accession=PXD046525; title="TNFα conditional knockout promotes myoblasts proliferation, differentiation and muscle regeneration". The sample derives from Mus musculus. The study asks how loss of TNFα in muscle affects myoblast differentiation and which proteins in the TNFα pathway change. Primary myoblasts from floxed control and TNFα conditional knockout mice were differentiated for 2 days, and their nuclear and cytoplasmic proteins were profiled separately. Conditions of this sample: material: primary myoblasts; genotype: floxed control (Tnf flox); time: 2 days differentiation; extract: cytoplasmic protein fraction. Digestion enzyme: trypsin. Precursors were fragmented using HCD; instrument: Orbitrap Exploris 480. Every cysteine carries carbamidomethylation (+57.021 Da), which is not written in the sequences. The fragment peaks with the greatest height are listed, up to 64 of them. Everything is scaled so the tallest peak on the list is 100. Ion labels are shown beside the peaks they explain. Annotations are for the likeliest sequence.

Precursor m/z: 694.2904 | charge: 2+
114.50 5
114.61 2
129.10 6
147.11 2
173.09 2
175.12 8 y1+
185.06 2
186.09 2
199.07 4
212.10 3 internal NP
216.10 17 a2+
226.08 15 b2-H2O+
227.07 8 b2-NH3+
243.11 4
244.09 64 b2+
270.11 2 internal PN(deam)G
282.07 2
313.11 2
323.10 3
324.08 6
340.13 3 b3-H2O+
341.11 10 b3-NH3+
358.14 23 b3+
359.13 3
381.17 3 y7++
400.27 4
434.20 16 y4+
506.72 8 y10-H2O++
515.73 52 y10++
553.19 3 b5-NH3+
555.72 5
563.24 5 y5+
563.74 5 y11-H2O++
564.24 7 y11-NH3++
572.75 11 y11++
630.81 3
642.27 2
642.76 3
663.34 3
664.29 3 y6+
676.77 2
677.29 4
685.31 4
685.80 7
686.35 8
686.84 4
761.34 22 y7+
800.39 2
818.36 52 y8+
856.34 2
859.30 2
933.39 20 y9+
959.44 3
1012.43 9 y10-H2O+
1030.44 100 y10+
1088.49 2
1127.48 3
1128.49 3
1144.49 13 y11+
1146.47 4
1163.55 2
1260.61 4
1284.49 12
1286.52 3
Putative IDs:
- NENPN(deam)GPTEGSDR	very high
Modified residues: deamidation on N5; Formula: C53H82N18O26; Precursor error: +1.1 ppm; Matched intensity: 78%; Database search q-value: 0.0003; From protein: Lysophosphatidic acid receptor 1 (Lpar1, P61793); Residues: 331-343; Organism: Mus musculus